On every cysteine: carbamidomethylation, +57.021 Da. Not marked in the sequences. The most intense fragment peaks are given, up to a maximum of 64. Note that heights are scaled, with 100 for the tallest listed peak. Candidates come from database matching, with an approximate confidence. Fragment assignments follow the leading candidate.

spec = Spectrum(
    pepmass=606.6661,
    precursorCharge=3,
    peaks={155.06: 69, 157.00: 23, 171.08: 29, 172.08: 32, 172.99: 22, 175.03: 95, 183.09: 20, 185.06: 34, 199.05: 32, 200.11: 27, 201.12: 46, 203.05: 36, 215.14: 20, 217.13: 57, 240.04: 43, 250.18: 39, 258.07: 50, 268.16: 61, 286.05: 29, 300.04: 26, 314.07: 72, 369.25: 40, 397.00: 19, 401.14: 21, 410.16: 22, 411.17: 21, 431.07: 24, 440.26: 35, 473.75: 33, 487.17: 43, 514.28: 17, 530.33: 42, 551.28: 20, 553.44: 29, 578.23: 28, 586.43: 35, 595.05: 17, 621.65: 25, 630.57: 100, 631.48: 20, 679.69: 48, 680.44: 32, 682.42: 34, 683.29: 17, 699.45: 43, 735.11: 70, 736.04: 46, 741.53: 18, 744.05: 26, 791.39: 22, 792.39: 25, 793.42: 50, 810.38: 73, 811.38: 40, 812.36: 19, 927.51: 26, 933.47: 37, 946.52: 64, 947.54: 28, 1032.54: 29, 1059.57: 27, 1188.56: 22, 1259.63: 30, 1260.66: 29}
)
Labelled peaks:
m/z 155.06: y1 +K(+8)
m/z 268.16: y2 +L
m/z 369.25: y3 +T
m/z 440.26: y4 +A
m/z 553.44: y5 +L
m/z 682.42: y6 +E
m/z 810.38: y7 +Q
m/z 946.52: y8 +K(+8)
m/z 473.75: y8(2+)
m/z 1059.57: y9 +L
m/z 530.33: y9(2+)
m/z 1188.56: y10 +E
m/z 595.05: y10(2+)
m/z 1259.63: y11 +A
m/z 630.57: y11(2+)
m/z 679.69: y12(2+) +V
m/z 744.05: y13(2+) +Q
m/z 203.05: b2 +DS
m/z 250.18: y2-18
m/z 792.39: y7-18
m/z 314.07: b3-18
m/z 175.03: a2
m/z 185.06: b2-18 or y3(2+)
m/z 683.29: y6 M+1
m/z 811.38: y7 M+1
m/z 947.54: y8 M+1
m/z 1260.66: y11 M+1
Putative peptide: DSEQVAELK(+8)QELATLK(+8) [near certain]
Formula: C65[13C]12H132N16[15N]4O29
Theoretical neutral mass: 1816.9753 Da
Bond coverage: 14 of 15
Source protein: General vesicular transport factor p115 (USO1, O60763)
Location: 783-798
Organism: Homo sapiens
Measured neutral mass: 1816.976 Da
Order not fixed by the main ion series: D1-S2

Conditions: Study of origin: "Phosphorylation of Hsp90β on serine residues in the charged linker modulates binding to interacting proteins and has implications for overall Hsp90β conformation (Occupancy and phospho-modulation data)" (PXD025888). Source species: Homo sapiens. The measurements were made on Orbitrap Fusion. Fragment m/z values are accurate only to about 0.5.